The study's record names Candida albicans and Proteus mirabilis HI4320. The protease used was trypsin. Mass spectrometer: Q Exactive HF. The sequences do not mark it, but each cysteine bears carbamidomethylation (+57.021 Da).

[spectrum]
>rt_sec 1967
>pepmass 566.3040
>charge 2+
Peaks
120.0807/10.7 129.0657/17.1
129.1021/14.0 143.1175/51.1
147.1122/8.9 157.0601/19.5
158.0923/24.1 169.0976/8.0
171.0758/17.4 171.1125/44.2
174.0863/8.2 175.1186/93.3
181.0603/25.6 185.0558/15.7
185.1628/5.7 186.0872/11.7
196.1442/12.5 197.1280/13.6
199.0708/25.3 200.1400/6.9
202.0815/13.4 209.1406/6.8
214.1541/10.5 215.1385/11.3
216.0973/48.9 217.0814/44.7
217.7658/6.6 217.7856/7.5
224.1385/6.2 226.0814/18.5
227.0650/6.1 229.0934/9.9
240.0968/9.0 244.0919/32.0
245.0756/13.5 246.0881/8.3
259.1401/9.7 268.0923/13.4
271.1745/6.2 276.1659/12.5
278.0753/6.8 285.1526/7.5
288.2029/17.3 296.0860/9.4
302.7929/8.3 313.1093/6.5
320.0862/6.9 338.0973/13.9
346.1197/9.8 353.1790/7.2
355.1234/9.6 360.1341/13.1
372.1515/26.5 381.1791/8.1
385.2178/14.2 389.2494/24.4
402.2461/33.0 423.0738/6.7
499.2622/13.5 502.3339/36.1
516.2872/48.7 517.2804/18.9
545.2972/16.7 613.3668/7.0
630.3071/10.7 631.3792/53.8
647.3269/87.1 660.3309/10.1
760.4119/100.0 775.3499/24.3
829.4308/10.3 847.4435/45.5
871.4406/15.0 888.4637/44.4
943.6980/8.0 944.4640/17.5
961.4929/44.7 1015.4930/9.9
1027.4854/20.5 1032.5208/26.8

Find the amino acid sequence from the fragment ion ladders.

At charge 2+, a precursor m/z of 566.3040 gives a neutral mass of 1130.593 Da.

We read the y series from the C-terminus, starting from water plus a proton (19.018):
y1 175.1186: +156.1008 = R
y2 276.1659: +101.0473 = T
y3 389.2494: +113.0835 = L/I
y4 502.3339: +113.0845 = L/I
y5 631.3792: +129.0453 = E
y6 760.4119: +129.0327 = E
y7 847.4435: +87.0316 = S
y8 961.4929: +114.0494 = N
y9 1032.5208: +71.0279 = A
Final y -> MH+: 99.08 = V

For the b series, read from the N-terminus and start from a proton (1.007):
b2 171.1125: +170.1052 = possibly A + V, or G + L/I (order not shown)
b3 285.1526: +114.0401 = N

The peptide assignment is VANSEELLTR, for which the calculated mass is 1130.593 Da. The masses do not tell L from I, so that choice is not read from the ladders.

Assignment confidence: very strong
Peaks accounted for: 143.12 a2; 158.09 y1-NH3; 171.11 b2; 175.12 y1; 259.14 y2-NH3; 276.17 y2; 285.15 b3; 389.25 y3; 502.33 y4; 613.37 y5-H2O; 631.38 y5; 760.41 y6; 847.44 y7; 944.46 y8-NH3; 961.49 y8; 1032.52 y9
Apparently also in the isolation window: NEQLMNNIR, 2+, precursor 566.28. Ions: 244.09 b2; 288.20 y2; 372.15 b3; 402.25 y3; 516.29 y4; 647.33 y5; 888.46 y7